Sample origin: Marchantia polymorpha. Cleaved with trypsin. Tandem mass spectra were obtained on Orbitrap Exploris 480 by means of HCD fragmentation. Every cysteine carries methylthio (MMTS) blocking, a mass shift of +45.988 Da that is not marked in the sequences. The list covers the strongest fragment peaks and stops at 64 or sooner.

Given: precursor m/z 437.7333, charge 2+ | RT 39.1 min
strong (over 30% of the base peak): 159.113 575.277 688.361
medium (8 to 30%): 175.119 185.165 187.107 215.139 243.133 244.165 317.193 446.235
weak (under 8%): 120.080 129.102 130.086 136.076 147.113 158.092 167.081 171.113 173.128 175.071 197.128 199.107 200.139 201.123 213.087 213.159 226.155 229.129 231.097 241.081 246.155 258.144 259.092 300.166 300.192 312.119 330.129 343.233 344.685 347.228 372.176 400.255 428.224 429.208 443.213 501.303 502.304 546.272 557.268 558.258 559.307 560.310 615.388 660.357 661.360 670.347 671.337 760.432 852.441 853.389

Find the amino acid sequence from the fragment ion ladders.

For precursor m/z 437.7333 and charge 2+: neutral mass 873.452 Da.

y fragments, read from the C-terminus, starting with one water and one proton (19.018):
y1 175.119: +156.101 = R
y2 246.155: +71.036 = A
y3 317.193: +71.038 = A
y4 446.235: +129.042 = E
y5 575.277: +129.042 = E
y6 688.361: +113.084 = L/I
Intact peptide (MH+) less the final y ion: 186.10 = tentatively W, or S + V, order unknown

b-ion series, N-terminus onward, starting at 1.007 (a proton):
b2 187.107: +186.100 = tentatively S + V, order unknown
b3 300.192: +113.085 = L/I

Together the steps give [gap 186.100]LEEAAR, with each open stretch written as its mass. I and L are not distinguished.

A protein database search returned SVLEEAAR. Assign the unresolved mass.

SV accounts for the 186.100 gap (calc. 186.100).
Its calculated mass is 873.456 Da, and the precursor gives 873.452.

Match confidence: 99%
Peaks accounted for: {"175.12": "y1", "246.16": "y2", "317.19": "y3", "446.24": "y4", "575.28": "y5", "688.36": "y6", "344.69": "y6 2+", "187.11": "b2", "300.19": "b3", "158.09": "y1-NH3", "229.13": "y2-NH3", "300.17": "y3-NH3", "428.22": "y4-H2O", "429.21": "y4-NH3", "557.27": "y5-H2O", "670.35": "y6-H2O", "671.34": "y6-NH3", "159.11": "a2", "185.17": "internal VL-CO", "213.16": "internal VL", "215.14": "internal LE-CO", "231.10": "internal EE-CO", "241.08": "internal EE-H2O", "243.13": "internal LE", "259.09": "internal EE", "312.12": "internal EEA-H2O", "330.13": "internal EEA", "372.18": "internal LEE", "443.21": "internal LEEA"}